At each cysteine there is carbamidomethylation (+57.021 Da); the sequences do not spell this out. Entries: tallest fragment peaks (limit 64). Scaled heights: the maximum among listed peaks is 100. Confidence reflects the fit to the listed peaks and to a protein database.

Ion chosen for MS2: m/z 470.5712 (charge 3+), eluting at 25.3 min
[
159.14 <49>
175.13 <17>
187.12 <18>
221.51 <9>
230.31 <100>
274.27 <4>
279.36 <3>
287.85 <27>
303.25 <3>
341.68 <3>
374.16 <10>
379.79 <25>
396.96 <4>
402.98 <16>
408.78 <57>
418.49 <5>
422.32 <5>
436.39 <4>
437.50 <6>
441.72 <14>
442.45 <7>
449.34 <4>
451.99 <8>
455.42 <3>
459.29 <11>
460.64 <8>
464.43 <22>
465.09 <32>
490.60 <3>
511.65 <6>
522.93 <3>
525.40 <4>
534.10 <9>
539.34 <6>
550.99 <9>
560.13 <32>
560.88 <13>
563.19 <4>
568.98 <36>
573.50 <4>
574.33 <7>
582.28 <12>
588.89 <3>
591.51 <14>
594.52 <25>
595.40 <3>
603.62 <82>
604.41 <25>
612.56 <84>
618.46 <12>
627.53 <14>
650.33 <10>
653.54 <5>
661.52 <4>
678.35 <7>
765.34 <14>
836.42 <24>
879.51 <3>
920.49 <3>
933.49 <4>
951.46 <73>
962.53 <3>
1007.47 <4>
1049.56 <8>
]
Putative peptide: SVSPHRGDDQRR (secure, 99%)
Theoretical neutral mass: 1408.6920 Da | Precursor error: -0.1 ppm | Bond coverage: 7 of 11 | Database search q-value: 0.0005 | Source protein: Regulating synaptic membrane exocytosis protein 1 isoform X1 (RIMS1, A0ABM5GDQ8) | Organism: Pogona vitticeps
Annotated peaks: a2 159.14, y1 175.13, b2 187.12, y3++ 230.31, b3 274.27, y4++ 287.85, y9+++ 379.79, y10+++ 408.78, y11+++ 441.72, y7++ 451.99, y3 459.29, y9++ 568.98, y4 574.33, y10++ 612.56, b11++ 618.46, b8 836.42, b9-H2O 933.49, b9 951.46

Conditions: The origin of the sample is Pogona vitticeps. Cleaved with trypsin. The experiment used Orbitrap Fusion Lumos as its mass spectrometer. Low-resolution MS/MS; allow 0.5 m/z on fragment masses.